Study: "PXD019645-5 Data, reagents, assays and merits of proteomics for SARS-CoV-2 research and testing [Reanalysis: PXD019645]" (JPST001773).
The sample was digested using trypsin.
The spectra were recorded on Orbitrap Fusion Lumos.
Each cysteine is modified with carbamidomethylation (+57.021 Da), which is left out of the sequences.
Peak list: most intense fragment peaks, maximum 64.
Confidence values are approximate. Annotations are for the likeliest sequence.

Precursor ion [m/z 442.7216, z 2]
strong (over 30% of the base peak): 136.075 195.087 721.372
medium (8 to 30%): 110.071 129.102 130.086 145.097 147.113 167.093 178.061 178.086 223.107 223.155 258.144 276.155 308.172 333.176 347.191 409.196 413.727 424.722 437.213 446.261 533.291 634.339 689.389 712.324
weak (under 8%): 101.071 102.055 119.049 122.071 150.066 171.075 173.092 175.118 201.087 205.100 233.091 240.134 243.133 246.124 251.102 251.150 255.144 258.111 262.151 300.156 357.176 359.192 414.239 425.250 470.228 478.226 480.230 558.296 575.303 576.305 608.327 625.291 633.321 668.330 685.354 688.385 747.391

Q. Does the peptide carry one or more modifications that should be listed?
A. Negative.

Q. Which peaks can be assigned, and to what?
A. y1 +K 147.113, y2 +E 276.155, y3 +A 347.191, y4 +V 446.261, y5 +S 533.291, y6 +T 634.339, y7 +S 721.372, b2 +YS 251.102, y1-H2O 129.102, y1-NH3 130.086, y2-H2O 258.144, b2-H2O 233.091, a2 223.107, int AE-CO 173.092, int AE 201.087, int VAE 300.156, int TSVA 359.192, imm E 102.055, imm Y 136.075

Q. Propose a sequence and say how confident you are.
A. YSTSVAEK 0.99

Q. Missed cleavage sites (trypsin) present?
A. No site was missed.

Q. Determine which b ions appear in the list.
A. b2.